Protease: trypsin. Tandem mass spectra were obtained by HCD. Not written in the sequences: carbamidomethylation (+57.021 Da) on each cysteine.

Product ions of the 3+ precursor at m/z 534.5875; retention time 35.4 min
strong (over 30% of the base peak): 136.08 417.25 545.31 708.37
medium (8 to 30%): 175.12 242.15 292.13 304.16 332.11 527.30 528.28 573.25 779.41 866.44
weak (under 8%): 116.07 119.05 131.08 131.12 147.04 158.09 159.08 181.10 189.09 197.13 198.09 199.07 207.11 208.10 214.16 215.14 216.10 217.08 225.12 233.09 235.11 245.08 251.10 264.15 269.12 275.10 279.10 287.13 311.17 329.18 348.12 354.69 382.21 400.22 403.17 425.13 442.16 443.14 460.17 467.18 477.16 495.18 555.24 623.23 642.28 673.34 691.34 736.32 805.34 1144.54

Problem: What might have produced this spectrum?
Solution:
1) IQSEDYSAYQIER (confident, 99%)

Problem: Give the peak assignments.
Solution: 175.12: y1, 304.16: y2, 417.25: y3, 545.31: y4, 708.37: y5, 354.69: y5^2, 779.41: y6, 866.44: y7, 1144.54: y9, 242.15: b2, 329.18: b3, 573.25: b5, 736.32: b6, 158.09: y1-NH3, 287.13: y2-NH3, 400.22: y3-NH3, 527.30: y4-H2O, 528.28: y4-NH3, 264.15: y4-H2O^2, 691.34: y5-NH3, 225.12: b2-NH3, 311.17: b3-H2O, 555.24: b5-H2O, 805.34: b7-H2O, 214.16: a2, 131.08: internal SA-CO, 159.08: internal SA, 189.09: internal SE-CO, 198.09: internal QS-H2O, 199.07: internal SE-H2O, 207.11: internal AY-CO, 216.10: internal QS, 217.08: internal SE, 233.09: internal YS-H2O, 235.11: internal AY, 245.08: internal ED, 251.10: internal YS, 279.10: internal DY, 292.13: internal YQ, 332.11: internal SED, 460.17: internal QSED, 495.18: internal SEDY, 136.08: Imm-Y

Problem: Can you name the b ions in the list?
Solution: b2, b3, b5 and b6.

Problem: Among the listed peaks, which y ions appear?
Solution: y1, y2, y3, y4, y5, y6, y7 and y9.